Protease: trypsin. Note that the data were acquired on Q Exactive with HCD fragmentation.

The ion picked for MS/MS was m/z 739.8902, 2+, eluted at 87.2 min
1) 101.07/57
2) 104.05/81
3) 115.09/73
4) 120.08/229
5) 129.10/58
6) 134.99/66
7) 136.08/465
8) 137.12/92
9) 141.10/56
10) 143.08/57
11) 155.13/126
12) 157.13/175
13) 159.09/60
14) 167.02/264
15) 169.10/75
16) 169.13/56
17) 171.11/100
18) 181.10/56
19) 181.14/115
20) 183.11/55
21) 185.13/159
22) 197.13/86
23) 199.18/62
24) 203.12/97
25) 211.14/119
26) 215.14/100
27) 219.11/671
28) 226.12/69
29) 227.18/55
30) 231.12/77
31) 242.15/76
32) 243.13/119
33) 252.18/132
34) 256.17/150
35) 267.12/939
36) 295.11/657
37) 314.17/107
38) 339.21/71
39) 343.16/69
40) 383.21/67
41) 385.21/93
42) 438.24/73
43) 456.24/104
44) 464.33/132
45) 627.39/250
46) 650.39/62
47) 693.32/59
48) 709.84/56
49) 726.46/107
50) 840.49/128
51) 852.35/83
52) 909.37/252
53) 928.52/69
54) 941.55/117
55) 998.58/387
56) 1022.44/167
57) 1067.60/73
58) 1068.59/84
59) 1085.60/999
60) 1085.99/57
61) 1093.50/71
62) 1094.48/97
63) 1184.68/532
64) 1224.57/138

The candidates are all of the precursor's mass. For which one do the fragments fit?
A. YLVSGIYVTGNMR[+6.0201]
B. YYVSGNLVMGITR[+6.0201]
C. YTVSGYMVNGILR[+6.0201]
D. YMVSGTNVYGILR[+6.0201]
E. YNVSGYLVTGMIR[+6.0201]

It's D: YMVSGTNVYGILR[+6.0201]. Matched b and y ions by option: 1 for A, 1 for B, 2 for C, 10 for D and 1 for E.

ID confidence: 0.99
Interpreted peaks: y1 (181.14), y4 (464.33), y5 (627.39), y6 (726.46), y7 (840.49), y8 (941.55), y9 (998.58), y10 (1085.60), y11 (1184.68), b2 (295.11), y10-H2O (1067.60), y10-NH3 (1068.59), a2 (267.12), int. GI (171.11), int. IL-CO (199.18), int. MV-CO (203.12), int. IL (227.18), int. MV (231.12), immonium M (104.05), immonium Y (136.08)